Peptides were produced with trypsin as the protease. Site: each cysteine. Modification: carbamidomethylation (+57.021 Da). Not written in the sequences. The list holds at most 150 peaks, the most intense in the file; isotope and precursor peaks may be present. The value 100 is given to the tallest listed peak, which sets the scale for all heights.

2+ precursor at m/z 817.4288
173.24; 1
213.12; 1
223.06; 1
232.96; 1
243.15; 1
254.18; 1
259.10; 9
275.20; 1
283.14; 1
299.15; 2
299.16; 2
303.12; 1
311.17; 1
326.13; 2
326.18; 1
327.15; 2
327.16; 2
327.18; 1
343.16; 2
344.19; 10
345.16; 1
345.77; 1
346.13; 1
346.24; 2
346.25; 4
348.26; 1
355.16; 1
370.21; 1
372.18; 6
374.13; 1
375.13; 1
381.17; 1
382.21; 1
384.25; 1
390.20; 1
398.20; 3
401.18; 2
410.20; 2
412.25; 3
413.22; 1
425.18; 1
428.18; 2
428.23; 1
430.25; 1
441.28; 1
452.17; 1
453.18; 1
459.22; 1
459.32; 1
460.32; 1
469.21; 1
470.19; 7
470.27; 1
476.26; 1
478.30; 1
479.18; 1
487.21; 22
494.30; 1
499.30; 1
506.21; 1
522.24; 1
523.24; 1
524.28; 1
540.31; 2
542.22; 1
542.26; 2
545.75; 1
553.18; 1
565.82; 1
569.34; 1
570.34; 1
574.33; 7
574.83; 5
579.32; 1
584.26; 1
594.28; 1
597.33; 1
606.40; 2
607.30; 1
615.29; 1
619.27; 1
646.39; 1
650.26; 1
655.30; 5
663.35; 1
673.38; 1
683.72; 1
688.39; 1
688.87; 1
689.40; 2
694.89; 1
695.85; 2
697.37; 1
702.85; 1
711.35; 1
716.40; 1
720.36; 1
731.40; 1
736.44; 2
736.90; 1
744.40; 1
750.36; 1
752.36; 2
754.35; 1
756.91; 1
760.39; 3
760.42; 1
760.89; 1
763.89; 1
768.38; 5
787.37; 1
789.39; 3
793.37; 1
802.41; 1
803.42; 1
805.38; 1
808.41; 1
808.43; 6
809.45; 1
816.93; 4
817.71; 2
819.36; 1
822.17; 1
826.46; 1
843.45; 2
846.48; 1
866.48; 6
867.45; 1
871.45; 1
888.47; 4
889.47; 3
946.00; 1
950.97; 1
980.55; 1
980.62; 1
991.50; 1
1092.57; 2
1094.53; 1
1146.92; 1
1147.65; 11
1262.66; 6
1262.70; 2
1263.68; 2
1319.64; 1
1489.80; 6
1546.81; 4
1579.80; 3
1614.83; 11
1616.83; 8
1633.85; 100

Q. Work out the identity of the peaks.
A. 259.10 is b3, 275.20 is y2, 343.16 is int. NID, 344.19 is a4, 346.25 is y3, 355.16 is b4-NH3, 372.18 is b4, 459.22 is a5, 459.32 is y4, 460.32 is y4 13C, 469.21 is b5-H2O, 470.19 is b5-NH3, 487.21 is b5, 542.26 is int. PAIME, 565.82 is y10-NH3++, 574.33 is y10++, 574.83 is y10++ 13C, 584.26 is b6, 606.40 is y5, 655.30 is b7, 688.39 is y12++, 736.90 is y13-NH3++, 750.36 is b8-H2O, 768.38 is b8, 808.43 is parent-H2O++, 866.48 is y7, 1147.65 is y10, 1262.66 is y11, 1263.68 is y11 13C, 1489.80 is y13, 1546.81 is y14, 1633.85 is parent

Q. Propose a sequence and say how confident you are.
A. SGNIDPAIMEFIAKK (99%)
Likely co-fragmented peptide: IQGIGAGFVPDTLDTK (2+, m/z 816.43): 412.25 is b4, 540.31 is b6, 597.33 is b7, 744.40 is b8, 789.39 is y7